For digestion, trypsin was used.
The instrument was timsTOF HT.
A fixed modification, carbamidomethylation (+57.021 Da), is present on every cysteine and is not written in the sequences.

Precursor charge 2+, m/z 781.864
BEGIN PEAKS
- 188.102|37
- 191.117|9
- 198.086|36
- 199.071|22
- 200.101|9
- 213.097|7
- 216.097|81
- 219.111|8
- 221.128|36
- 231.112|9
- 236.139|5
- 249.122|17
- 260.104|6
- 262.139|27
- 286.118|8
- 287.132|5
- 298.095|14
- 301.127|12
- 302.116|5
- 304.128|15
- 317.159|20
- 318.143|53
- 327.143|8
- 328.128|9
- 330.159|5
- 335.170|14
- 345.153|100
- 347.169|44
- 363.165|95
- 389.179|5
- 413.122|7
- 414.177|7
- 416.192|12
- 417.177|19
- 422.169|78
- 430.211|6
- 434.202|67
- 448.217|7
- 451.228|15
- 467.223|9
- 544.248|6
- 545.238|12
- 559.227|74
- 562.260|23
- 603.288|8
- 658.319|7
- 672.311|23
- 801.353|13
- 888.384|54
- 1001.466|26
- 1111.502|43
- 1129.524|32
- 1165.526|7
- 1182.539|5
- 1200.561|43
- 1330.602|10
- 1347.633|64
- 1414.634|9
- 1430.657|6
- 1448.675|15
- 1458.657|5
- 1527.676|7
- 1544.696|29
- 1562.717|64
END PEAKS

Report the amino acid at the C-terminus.
K, lysine.

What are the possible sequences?
NTFAQLSELHCDK (high, 99%)

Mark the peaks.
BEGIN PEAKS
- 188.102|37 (a2)
- 191.117|9 (internal FA-CO)
- 198.086|36 (b2-H2O)
- 199.071|22 (b2-NH3)
- 200.101|9 (internal AQ)
- 213.097|7 (none)
- 216.097|81 (b2)
- 219.111|8 (internal FA)
- 221.128|36 (internal TF-CO)
- 231.112|9 (internal TF-H2O)
- 236.139|5 (none)
- 249.122|17 (internal TF)
- 260.104|6 (none)
- 262.139|27 (y2)
- 286.118|8 (none)
- 287.132|5 (none)
- 298.095|14 (internal HC)
- 301.127|12 (none)
- 302.116|5 (none)
- 304.128|15 (none)
- 317.159|20 (none)
- 318.143|53 (none)
- 327.143|8 (none)
- 328.128|9 (none)
- 330.159|5 (none)
- 335.170|14 (a3)
- 345.153|100 (b3-H2O)
- 347.169|44 (internal FAQ)
- 363.165|95 (b3)
- 389.179|5 (none)
- 413.122|7 (internal HCD)
- 414.177|7 (none)
- 416.192|12 (b4-H2O)
- 417.177|19 (b4-NH3)
- 422.169|78 (y3)
- 430.211|6 (none)
- 434.202|67 (b4)
- 448.217|7 (internal TFAQ)
- 451.228|15 (none)
- 467.223|9 (internal SELH)
- 544.248|6 (b5-H2O)
- 545.238|12 (b5-NH3)
- 559.227|74 (y4)
- 562.260|23 (b5)
- 603.288|8 (none)
- 658.319|7 (b6-NH3)
- 672.311|23 (y5)
- 801.353|13 (y6)
- 888.384|54 (y7)
- 1001.466|26 (y8)
- 1111.502|43 (none)
- 1129.524|32 (y9)
- 1165.526|7 (none)
- 1182.539|5 (none)
- 1200.561|43 (y10)
- 1330.602|10 (y11-NH3)
- 1347.633|64 (y11)
- 1414.634|9 (none)
- 1430.657|6 (y12-H2O)
- 1448.675|15 (y12)
- 1458.657|5 (none)
- 1527.676|7 (none)
- 1544.696|29 (none)
- 1562.717|64 (parent)
END PEAKS